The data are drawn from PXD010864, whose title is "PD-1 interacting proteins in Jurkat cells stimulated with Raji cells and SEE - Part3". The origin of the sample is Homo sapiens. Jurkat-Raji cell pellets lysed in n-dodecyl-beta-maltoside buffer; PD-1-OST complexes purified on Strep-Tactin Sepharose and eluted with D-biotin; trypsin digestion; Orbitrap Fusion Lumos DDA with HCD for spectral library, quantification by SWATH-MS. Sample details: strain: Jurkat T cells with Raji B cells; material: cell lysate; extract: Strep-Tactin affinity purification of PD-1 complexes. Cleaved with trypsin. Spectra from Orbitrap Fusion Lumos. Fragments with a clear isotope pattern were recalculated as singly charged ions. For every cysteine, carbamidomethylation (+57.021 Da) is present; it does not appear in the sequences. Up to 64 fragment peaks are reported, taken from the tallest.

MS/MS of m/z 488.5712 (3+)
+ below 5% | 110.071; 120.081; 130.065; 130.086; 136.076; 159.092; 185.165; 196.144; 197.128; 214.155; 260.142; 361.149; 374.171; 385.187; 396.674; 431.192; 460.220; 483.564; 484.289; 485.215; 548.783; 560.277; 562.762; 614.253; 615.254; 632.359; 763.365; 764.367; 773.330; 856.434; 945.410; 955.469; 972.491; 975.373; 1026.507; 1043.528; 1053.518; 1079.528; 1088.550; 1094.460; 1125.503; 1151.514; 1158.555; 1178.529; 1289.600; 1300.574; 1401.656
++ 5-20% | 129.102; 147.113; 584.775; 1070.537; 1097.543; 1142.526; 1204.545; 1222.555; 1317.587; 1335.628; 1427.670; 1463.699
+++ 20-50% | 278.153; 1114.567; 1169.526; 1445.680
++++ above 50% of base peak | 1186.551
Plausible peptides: unknown
Measured neutral mass: 1462.692 Da